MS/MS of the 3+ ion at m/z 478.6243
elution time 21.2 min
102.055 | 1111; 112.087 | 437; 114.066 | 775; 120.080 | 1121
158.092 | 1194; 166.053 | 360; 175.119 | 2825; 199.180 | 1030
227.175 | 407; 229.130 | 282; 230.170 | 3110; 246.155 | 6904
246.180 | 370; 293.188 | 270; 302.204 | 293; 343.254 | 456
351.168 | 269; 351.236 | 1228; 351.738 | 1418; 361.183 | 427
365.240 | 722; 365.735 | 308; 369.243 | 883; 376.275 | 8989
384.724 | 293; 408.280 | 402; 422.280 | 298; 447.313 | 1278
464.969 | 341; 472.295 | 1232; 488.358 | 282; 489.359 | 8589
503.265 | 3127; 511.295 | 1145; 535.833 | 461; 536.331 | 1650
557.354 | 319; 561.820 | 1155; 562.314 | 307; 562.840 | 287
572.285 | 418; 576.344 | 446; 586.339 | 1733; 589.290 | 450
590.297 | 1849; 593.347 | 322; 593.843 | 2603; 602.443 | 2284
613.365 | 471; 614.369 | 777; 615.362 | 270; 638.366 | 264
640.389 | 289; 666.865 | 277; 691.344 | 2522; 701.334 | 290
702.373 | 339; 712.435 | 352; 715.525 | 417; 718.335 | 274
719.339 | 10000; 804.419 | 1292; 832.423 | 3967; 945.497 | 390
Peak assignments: y_1 376.275; y_2 489.359; y_3 602.443; y_4 715.525; b_3 503.265; b_4 590.297; b_5 719.339; b_6 832.423; b_4-H2O 572.285; b_5-H2O 701.334; a_5 691.344; int LL-CO 199.180; int LL 227.175; immonium E 102.055; intact tag 230.170
Assignment: [TMT6plex]-TGDSELLLK[TMT6plex], 99%
Calculated mass: 1432.8543 Da; Precursor error: -2.2 ppm; Explained intensity: 54%; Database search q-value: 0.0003; Stretches of unproven order: T1-D3

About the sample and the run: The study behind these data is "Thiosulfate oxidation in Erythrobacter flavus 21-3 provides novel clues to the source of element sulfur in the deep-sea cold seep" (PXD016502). The sample under study is from Qipengyuania flava. The study asks how the cold-seep bacterium Erythrobacter flavus 21-3, which lacks the Sox complex, oxidises thiosulfate and makes zero-valent sulfur. TMT proteomics compared cells grown in 2216E medium with or without 40 mM thiosulfate, harvested at 18 h and 36 h, in three biological replicates. Candidate genes were then tested with knockout mutants. Conditions of this sample: strain: 21-3; genome: CP032228; material: cells; genotype: wild type; medium: 2216E marine broth in artificial seawater. Protease used: trypsin. Mass spectrometer: Q Exactive Plus. Fragmentation method: HCD.